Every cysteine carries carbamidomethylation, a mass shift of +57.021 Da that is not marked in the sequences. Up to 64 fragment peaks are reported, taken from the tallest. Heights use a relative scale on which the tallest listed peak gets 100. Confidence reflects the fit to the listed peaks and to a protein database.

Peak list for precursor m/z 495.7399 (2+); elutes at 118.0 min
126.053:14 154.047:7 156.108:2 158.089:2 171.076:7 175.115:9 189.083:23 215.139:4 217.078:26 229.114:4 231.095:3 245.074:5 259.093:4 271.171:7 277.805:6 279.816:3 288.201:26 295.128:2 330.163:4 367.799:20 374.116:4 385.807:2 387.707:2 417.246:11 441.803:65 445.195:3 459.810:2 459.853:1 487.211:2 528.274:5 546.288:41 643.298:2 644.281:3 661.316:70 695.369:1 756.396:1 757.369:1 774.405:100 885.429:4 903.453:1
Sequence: SELDEELR 0.99
Formula: C40H67N11O18; Calculated monoisotopic mass: 989.4666 Da; Explained intensity: 61%; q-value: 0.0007
Annotation:
m/z 217.078: b2
m/z 259.093: int. EE
m/z 288.201: y2
m/z 330.163: b3
m/z 387.707: y6++
m/z 417.246: y3
m/z 445.195: b4
m/z 528.274: y4-H2O
m/z 546.288: y4
m/z 643.298: y5-H2O
m/z 644.281: y5-NH3
m/z 661.316: y5
m/z 756.396: y6-H2O
m/z 757.369: y6-NH3
m/z 774.405: y6
m/z 885.429: y7-H2O
m/z 903.453: y7

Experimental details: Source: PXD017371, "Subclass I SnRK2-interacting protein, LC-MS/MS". Sample species: Arabidopsis thaliana. Sample conditions: material: seedlings, GFP immunoprecipitate; extract: anti-GFP co-immunoprecipitation. Protein cleavage by trypsin. Analysis was carried out on TripleTOF 5600.